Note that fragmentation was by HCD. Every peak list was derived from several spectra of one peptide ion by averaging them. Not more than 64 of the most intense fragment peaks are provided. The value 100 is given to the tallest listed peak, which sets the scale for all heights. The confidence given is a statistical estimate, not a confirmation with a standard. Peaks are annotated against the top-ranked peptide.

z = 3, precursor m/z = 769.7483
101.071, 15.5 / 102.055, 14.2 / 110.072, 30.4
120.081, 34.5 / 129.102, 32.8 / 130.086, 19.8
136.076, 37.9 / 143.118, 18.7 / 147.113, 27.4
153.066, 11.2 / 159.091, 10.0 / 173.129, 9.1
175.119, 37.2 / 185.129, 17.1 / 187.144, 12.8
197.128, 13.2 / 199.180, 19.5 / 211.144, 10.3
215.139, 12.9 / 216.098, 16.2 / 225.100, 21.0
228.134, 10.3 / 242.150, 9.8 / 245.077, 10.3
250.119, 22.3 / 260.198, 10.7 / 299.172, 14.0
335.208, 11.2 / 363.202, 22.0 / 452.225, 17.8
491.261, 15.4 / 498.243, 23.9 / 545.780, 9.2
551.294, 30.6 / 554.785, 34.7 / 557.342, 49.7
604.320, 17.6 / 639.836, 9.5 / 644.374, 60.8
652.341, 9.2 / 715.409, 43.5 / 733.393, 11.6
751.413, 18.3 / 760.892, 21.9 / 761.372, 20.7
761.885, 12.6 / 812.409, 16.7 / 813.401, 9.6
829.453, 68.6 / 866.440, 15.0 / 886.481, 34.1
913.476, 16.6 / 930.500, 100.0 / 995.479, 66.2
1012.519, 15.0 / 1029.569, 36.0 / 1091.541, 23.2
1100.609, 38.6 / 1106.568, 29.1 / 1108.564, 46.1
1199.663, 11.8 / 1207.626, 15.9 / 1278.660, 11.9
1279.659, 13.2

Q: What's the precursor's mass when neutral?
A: Subtract 1.00728 from the m/z and multiply the result by 3: 2306.223 Da.

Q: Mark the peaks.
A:
* 102.055 = imm(E)
* 110.072 = imm(H)
* 175.119 = y1+
* 187.144 = internal-TI-CO
* 197.128 = internal-TI-H2O
* 215.139 = internal-TI
* 216.098 = internal-TN
* 225.100 = b2+
* 228.134 = internal-NL
* 245.077 = internal-DE
* 452.225 = b4+
* 498.243 = b9++
* 545.780 = b10-H2O++
* 551.294 = b5+
* 554.785 = b10++
* 557.342 = y5+
* 604.320 = b11++
* 639.836 = b12++
* 644.374 = y6+
* 652.341 = b6+
* 715.409 = y7+
* 733.393 = b7-H2O+
* 751.413 = b7+
* 829.453 = y8+
* 866.440 = b8+
* 913.476 = y9-NH3+
* 930.500 = y9+
* 995.479 = b9+
* 1029.569 = y10+
* 1091.541 = b10-NH3+
* 1100.609 = y11+
* 1108.564 = b10+
* 1207.626 = b11+
* 1278.660 = b12+
* 1279.659 = b12+ M+1

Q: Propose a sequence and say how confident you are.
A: {"SHNLVTVDELVAVTNASPATIR": "99%"}

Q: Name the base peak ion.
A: mz=930.500; ion=y9+; description=the last 9 residues (TNASPATIR), charge 1+

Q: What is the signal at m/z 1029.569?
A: Ion: y10+. m/z: 1029.569. Corresponds to the last 10 residues (VTNASPATIR), charge 1+.

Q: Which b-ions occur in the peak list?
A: b2, b4, b5, b6, b7, b8, b9, b10, b11 and b12.